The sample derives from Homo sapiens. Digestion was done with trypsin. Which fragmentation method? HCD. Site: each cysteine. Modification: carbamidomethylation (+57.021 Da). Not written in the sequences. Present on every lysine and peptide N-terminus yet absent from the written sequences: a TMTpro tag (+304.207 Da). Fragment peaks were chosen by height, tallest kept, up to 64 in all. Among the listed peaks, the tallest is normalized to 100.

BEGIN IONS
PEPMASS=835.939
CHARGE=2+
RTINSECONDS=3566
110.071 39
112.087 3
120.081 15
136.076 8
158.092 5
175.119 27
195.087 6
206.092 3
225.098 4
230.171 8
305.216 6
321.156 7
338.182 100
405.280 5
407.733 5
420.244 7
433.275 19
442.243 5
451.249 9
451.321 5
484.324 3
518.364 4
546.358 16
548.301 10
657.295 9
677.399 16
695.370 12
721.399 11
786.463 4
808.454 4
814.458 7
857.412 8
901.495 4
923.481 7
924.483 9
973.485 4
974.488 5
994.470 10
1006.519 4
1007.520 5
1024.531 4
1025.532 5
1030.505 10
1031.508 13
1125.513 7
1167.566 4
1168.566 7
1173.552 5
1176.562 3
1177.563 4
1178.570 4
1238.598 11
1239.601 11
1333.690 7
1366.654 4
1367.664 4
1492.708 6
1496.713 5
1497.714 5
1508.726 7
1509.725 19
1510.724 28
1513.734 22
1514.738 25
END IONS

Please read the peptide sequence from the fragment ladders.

The precursor sits at m/z 835.939 with charge 2+, so the neutral mass is 1669.863 Da.

Stepping through the y ions from the C-terminus, beginning from water plus a proton (19.018):
y1 175.119: +156.101 = R
y2 338.182: +163.063 = Y
y? 657.295: +319.113 = residues not identified by this step
y? 857.412: +200.117 = maybe L/I + S, or T + V; order not shown
y? 994.470: +137.058 = H
y? 1125.513: +131.043 = M
y? 1238.598: +113.085 = L/I
From the end of the y ladder to the whole peptide (MH+): 432.27 = Q with the terminal +304.21

Beginning at a proton (1.007), read the b ions from the N-terminus:
b1 433.275: +432.268 = Q with the terminal +304.21
b2 546.358: +113.083 = L/I
b3 677.399: +131.041 = M
b4 814.458: +137.059 = H
b5 901.495: +87.037 = S
b? 1333.690: +432.195 = residues not identified by this step
(MH+ - H2O) less the final b ion: 319.17 = maybe R + Y; order not shown

Across the two ladders, b 901.495 to the complement of y 657.295: 113.09 = L/I

Combined: QLMHSL[gap 319.113]YR. These steps give only the mass of each gap. L stands for leucine or isoleucine, which have the same mass.

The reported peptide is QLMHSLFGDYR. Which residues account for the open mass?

FGD accounts for the 319.113 gap (calc. 319.117).
Total: 1669.857 Da calculated, 1669.863 Da from the precursor.

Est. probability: 0.99
Labelled peaks: 338.18 [y2]; 110.07 [Imm-H]; 175.12 [y1]; 433.28 [b1]; 677.40 [b3]; 546.36 [b2]; 120.08 [Imm-F]; 1239.60 [y10 isotope]; 1238.60 [y10]; 994.47 [y8]; 657.30 [y5]; 451.25 [b5(2+)]; 136.08 [Imm-Y]; 857.41 [y7]; 1333.69 [b9]; 1125.51 [y9]; 321.16 [y2-NH3]; 814.46 [b4]; 305.22 [intact tag]; 158.09 [y1-NH3]; 442.24 [b5-H2O(2+)]; 405.28 [a1]; 225.10 [int HS]; 901.50 [b5]; 786.46 [a4]; 518.36 [a2]; 112.09 [Imm-R-NH3]
Further peaks fit a co-eluting peptide: DQFLDTLQAHGHDVNSFVR [z=3] - 548.30 [b2]; 695.37 [b3]; 721.40 [y6]; 808.45 [b4]; 923.48 [b5]; 973.49 [y8]; 1024.53 [b6]; 1030.51 [y9]; 1167.57 [y10]; 1366.65 [y12]